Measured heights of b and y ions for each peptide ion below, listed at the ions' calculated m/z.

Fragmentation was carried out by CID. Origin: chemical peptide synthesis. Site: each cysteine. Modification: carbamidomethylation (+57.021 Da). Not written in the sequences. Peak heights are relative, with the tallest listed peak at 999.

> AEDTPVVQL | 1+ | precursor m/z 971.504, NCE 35
(316.114) 9 <b3>
(359.229) 32 <y3>
(417.162) 39 <b4>
(458.297) 1 <y4>
(514.214) 27 <b5>
(555.350) 721 <y5>
(613.283) 240 <b6>
(656.398) 84 <y6>
(712.351) 999 <b7>
(771.425) 35 <y7>
(840.410) 866 <b8>
(900.467) 3 <y8>

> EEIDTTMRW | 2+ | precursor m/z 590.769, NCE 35
(205.097) 323 <y1>
(259.092) 165 <b2>
(297.147) 8 <y4++>
(361.198) 599 <y2>
(372.177) 105 <b3>
(405.184) 31 <y6++>
(461.726) 410 <y7++>
(487.203) 74 <b4>
(488.724) 185 <b8++>
(492.239) 638 <y3>
(526.247) 43 <y8++>
(593.286) 5 <y4>
(689.299) 37 <b6>
(694.334) 656 <y5>
(809.361) 999 <y6>
(820.339) 41 <b7>
(922.445) 346 <y7>
(976.440) 283 <b8>
(1051.488) 11 <y8>

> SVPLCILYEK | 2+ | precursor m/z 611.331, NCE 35
(187.108) 9 <b2>
(276.155) 1 <y2>
(284.160) 1 <b3>
(333.197) 1 <y5++>
(397.245) 2 <b4>
(413.212) 1 <y6++>
(439.219) 27 <y3>
(469.754) 1 <y7++>
(518.281) 999 <y8++>
(552.303) 4 <y4>
(557.275) 2 <b5>
(665.387) 3 <y5>
(670.359) 2 <b6>
(783.443) 12 <b7>
(825.417) 9 <y6>
(938.502) 3 <y7>
(946.507) 1 <b8>
(1035.554) 103 <y8>
(1075.549) 2 <b9>

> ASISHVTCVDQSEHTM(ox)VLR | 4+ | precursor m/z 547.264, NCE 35
(159.076) 9 <b2>
(175.119) 9 <y1>
(194.139) 1 <y3++>
(248.629) 1 <b5++>
(258.143) 1 <y6+++>
(267.657) 4 <y4++>
(272.160) 6 <b3>
(288.203) 11 <y2>
(298.164) 7 <b6++>
(301.157) 6 <y7+++>
(318.181) 4 <y5++>
(330.168) 4 <y8+++>
(348.687) 22 <b7++>
(359.193) 9 <b4>
(386.710) 11 <y6++>
(387.271) 9 <y3>
(411.196) 47 <y10+++>
(428.703) 58 <b8++>
(444.219) 56 <y11+++>
(451.232) 31 <y7++>
(478.237) 84 <b9++>
(494.748) 68 <y8++>
(496.251) 27 <b5>
(497.562) 64 <y12+++>
(517.900) 36 <b14+++>
(531.245) 90 <y13+++>
(535.750) 174 <b10++>
(551.583) 9 <b15+++>
(558.777) 55 <y9++>
(564.268) 9 <y14+++>
(595.320) 30 <b6>
(599.780) 33 <b11++>
(609.954) 60 <y15+++>
(616.290) 516 <y10++>
(638.965) 327 <y16+++>
(643.296) 22 <b12++>
(665.825) 234 <y11++>
(671.312) 122 <b18+++>
(676.659) 999 <y17+++>
(696.367) 50 <b7>
(707.817) 17 <b13++>
(745.840) 109 <y12++>
(772.413) 7 <y6>
(776.346) 7 <b14++>
(796.364) 36 <y13++>
(826.870) 1 <b15++>
(845.898) 7 <y14++>
(856.398) 51 <b8>
(900.388) 5 <b16++>
(901.456) 3 <y7>
(949.922) 2 <b17++>
(955.467) 18 <b9>
(957.943) 5 <y16++>
(988.488) 3 <y8>
(1006.464) 1 <b18++>
(1058.001) 1 <y18++>
(1070.494) 1 <b10>
(1198.552) 1 <b11>
(1285.584) 1 <b12>

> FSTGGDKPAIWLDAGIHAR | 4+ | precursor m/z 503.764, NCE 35
(175.119) 16 <y1>
(185.112) 13 <y5+++>
(192.111) 4 <y3++>
(235.108) 82 <b2>
(246.156) 10 <y2>
(247.133) 4 <y7+++>
(248.653) 5 <y4++>
(277.164) 32 <y5++>
(312.682) 259 <y6++>
(336.155) 7 <b3>
(346.854) 70 <y9+++>
(347.164) 70 <b7++>
(370.196) 45 <y7++>
(383.215) 25 <y3>
(384.549) 34 <y10+++>
(393.177) 8 <b4>
(426.738) 118 <y8++>
(440.579) 3 <y12+++>
(450.198) 3 <b5>
(487.751) 23 <b10++>
(496.299) 52 <y4>
(519.778) 181 <y9++>
(521.619) 21 <y14+++>
(540.627) 103 <y15+++>
(553.320) 33 <y5>
(565.225) 16 <b6>
(576.320) 24 <y10++>
(580.790) 18 <b11++>
(589.634) 1 <b17+++>
(593.316) 999 <y17+++>
(611.838) 10 <y11++>
(613.313) 11 <b18+++>
(624.358) 14 <y6>
(637.332) 13 <b12++>
(693.320) 14 <b7>
(694.846) 83 <b13++>
(724.412) 4 <y13++>
(730.364) 44 <b14++>
(739.385) 12 <y7>
(758.875) 8 <b15++>
(815.417) 1 <b16++>
(852.469) 4 <y8>
(861.410) 14 <b9>
(974.494) 21 <b10>
(1038.548) 1 <y9>

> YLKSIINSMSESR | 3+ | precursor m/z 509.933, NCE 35
(175.119) 9 <y1>
(196.100) 1 <y3++>
(203.128) 6 <b3++>
(239.616) 32 <y4++>
(262.151) 93 <y2>
(277.155) 117 <b2>
(303.186) 2 <b5++>
(305.137) 63 <y5++>
(348.653) 50 <y6++>
(359.729) 66 <b6++>
(391.194) 120 <y3>
(405.674) 164 <y7++>
(416.750) 155 <b7++>
(460.266) 244 <b8++>
(462.216) 43 <y8++>
(478.226) 999 <y4>
(492.282) 97 <b4>
(525.786) 164 <b9++>
(562.274) 11 <y10++>
(569.302) 71 <b10++>
(605.366) 91 <b5>
(609.266) 202 <y5>
(626.322) 341 <y11++>
(633.824) 62 <b11++>
(677.340) 16 <b12++>
(682.864) 35 <y12++>
(696.298) 166 <y6>
(718.450) 210 <b6>
(810.341) 92 <y7>
(832.493) 81 <b7>
(919.525) 92 <b8>
(923.425) 4 <y8>
(1036.509) 1 <y9>
(1050.565) 9 <b9>

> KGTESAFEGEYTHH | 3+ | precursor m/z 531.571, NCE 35
(156.077) 73 <y1>
(186.124) 21 <b2>
(197.595) 7 <y3++>
(252.127) 21 <b5++>
(279.127) 144 <y4++>
(287.171) 8 <b3>
(293.136) 58 <y2>
(343.648) 61 <y5++>
(361.179) 43 <b7++>
(372.159) 627 <y6++>
(394.183) 328 <y3>
(416.214) 88 <b4>
(425.701) 137 <b8++>
(436.680) 235 <y7++>
(454.211) 56 <b9++>
(503.246) 74 <b5>
(510.215) 361 <y8++>
(518.733) 78 <b10++>
(545.733) 23 <y9++>
(557.247) 902 <y4>
(574.283) 717 <b6>
(589.249) 63 <y10++>
(600.264) 23 <b11++>
(650.788) 39 <b12++>
(653.770) 24 <y11++>
(686.289) 241 <y5>
(704.294) 180 <y12++>
(719.318) 185 <b13++>
(721.352) 687 <b7>
(732.805) 952 <y13++>
(743.311) 999 <y6>
(850.394) 468 <b8>
(872.353) 257 <y7>
(907.416) 178 <b9>
(1019.422) 67 <y8>
(1036.458) 144 <b10>
(1090.459) 3 <y9>
(1199.521) 12 <b11>
(1300.569) 14 <b12>